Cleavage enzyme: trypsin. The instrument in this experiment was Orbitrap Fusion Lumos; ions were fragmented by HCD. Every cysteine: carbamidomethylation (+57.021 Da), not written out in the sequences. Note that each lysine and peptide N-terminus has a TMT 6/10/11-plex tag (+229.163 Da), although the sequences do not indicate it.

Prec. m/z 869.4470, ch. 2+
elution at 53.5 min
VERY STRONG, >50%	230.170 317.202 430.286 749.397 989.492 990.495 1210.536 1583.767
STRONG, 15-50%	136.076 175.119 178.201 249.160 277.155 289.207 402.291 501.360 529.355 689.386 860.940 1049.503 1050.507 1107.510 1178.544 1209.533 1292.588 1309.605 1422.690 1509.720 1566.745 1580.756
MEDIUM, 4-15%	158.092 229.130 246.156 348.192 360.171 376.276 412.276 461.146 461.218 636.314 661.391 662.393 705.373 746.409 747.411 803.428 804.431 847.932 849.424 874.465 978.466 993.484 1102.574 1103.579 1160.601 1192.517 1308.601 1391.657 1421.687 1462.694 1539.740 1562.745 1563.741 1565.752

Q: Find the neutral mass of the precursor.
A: 1736.879 Da, from (m/z − 1.00728) × 2.

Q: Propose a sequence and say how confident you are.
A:
#1 SLVCGGADIGTTMAR, very strong

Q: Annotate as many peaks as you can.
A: 175.119: y1, 246.156: y2, 636.314: y6, 749.397: y7, 1049.503: y11, 1209.533: y12, 1308.601: y13, 1421.687: y14, 317.202: b1, 430.286: b2, 529.355: b3, 689.386: b4, 746.409: b5, 803.428: b6, 874.465: b7, 989.492: b8, 1102.574: b9, 158.092: y1-NH3, 229.130: y2-NH3, 360.171: y3-NH3, 461.218: y4-NH3, 1192.517: y12-NH3, 412.276: b2-H2O, 289.207: a1, 402.291: a2, 501.360: a3, 661.391: a4, 860.940: precursor-NH3 2+, 230.170: tag ion, 990.495: b8 iso1, 1050.507: y11 iso1

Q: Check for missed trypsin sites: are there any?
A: No.

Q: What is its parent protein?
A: Alpha-aminoadipic semialdehyde dehydrogenase (Aldh7a1, Q9DBF1), residues 249 to 263.